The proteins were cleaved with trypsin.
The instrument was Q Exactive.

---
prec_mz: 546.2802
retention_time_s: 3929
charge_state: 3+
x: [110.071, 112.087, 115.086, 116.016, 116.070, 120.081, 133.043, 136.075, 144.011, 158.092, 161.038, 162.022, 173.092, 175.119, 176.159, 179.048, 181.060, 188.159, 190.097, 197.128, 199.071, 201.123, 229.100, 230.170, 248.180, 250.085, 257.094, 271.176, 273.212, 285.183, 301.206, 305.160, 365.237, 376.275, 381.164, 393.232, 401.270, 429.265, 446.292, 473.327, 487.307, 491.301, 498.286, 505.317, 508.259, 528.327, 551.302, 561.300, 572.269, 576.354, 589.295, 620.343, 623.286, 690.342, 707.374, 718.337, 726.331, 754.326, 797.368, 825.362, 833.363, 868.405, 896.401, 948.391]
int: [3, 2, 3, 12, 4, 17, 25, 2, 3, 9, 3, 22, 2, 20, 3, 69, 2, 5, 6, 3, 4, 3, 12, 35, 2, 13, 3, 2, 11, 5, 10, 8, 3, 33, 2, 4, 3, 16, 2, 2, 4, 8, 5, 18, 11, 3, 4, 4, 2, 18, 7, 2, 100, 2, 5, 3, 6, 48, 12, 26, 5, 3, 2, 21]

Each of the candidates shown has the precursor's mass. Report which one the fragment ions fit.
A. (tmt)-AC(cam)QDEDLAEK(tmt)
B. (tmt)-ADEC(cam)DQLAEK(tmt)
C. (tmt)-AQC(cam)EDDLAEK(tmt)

Chosen: C ((tmt)-AQC(cam)EDDLAEK(tmt)). Matches among the b and y ions: 7 for A, 5 for B and 9 for C.

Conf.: high, 99%
Peaks accounted for: y1 at 376.275 | y2 at 505.317 | y3 at 576.354 | b1 at 301.206 | b2 at 429.265 | b3 at 589.295 | b4 at 718.337 | b5 at 833.363 | b6 at 948.391 | y2-H2O at 487.307 | b3-NH3 at 572.269 | a1 at 273.212 | a2 at 401.270 | a3 at 561.300 | a4 at 690.342 | immonium C(cam) at 133.043 | tag ion at 230.170